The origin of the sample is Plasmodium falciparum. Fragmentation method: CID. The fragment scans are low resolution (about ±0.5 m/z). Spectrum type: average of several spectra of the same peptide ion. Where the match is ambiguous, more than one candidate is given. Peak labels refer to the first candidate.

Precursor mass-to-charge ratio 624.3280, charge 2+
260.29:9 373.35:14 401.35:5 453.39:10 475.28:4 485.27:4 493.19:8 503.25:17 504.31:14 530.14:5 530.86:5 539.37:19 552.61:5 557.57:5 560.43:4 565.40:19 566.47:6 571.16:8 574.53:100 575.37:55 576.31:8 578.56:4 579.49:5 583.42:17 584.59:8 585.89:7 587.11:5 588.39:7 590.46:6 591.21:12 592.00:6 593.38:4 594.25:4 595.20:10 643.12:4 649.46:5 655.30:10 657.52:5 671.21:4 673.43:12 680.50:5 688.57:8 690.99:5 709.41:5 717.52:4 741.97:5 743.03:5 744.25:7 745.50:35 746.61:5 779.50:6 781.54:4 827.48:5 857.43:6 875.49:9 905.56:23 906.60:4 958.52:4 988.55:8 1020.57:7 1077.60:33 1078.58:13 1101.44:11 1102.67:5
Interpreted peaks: y2 +IK 260.29, y3 +L 373.35, y6 +IAM 688.57, y7 +G 745.50, y8 +C[Carbamidomethyl] 905.56, y8²⁺ 453.39, y9 +D 1020.57, y10 +G 1077.60, y10²⁺ 539.37, b5 503.25, b7 +GI 673.43, b9 +AM 875.49, b10 +L 988.55, b5-H2O 485.27, b7-H2O 655.30, b9-H2O 857.43, a5 475.28, y7 isotope 746.61, y8 isotope 906.60, y10 isotope 1078.58
Suggested sequence: GIGDC[Carbamidomethyl]GIAMLIK (high)
Mods: carbamidomethylation on C5
Chemical formula: C53H94N14O16S2
Monoisotopic mass: 1246.6414 Da
Bonds covered: 8 of 11